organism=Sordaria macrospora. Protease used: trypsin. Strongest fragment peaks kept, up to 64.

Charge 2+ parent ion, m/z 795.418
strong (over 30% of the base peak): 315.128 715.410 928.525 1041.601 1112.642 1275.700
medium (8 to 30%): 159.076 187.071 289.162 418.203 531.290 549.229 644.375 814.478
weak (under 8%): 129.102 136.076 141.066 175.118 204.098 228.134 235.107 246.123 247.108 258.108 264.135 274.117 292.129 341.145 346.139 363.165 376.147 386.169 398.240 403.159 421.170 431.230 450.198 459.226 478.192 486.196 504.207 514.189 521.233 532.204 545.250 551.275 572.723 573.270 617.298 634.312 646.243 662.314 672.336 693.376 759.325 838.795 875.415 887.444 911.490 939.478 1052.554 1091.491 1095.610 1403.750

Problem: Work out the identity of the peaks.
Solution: 175.118 -> y1 +R; 289.162 -> y3 +GG; 418.203 -> y4 +E; 531.290 -> y5 +L; 644.375 -> y6 +L; 715.410 -> y7 +A; 814.478 -> y8 +V; 928.525 -> y9 +N; 1041.601 -> y10 +I; 1112.642 -> y11 +A; 1275.700 -> y12 +Y; 1403.750 -> y13 +Q; 187.071 -> b2 +GE; 315.128 -> b3 +Q; 478.192 -> b4 +Y; 549.229 -> b5 +A; 662.314 -> b6 +I; 875.415 -> b8 +NV; 911.490 -> y9-NH3; 1095.610 -> y11-NH3; 693.376 -> y13-H2O^2+; 532.204 -> b5-NH3; 759.325 -> b7-NH3; 159.076 -> a2; 450.198 -> a4; 521.233 -> a5; 228.134 -> internal-IN; 235.107 -> internal-YA; 258.108 -> internal-EQ; 264.135 -> internal-QY-CO; 292.129 -> internal-QY; 363.165 -> internal-QYA; 398.240 -> internal-AINV; 403.159 -> internal-EQY-H2O; 421.170 -> internal-EQY; 136.076 -> Imm-Y

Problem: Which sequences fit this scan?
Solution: GEQYAINVALLEGGR [0.99]

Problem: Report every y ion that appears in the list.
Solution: y1, y3, y4, y5, y6, y7, y8, y9, y10, y11, y12 and y13.

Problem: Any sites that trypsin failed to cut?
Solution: Count: 0.

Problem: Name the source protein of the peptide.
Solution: 3'(2'),5'-bisphosphate nucleotidase (SMACR_04112, A0A8S8ZIN2), residues 165 to 179.

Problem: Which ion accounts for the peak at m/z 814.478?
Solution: m/z 814.478 is assigned as y8, that is, the last 8 residues (VALLEGGR), charge 1+.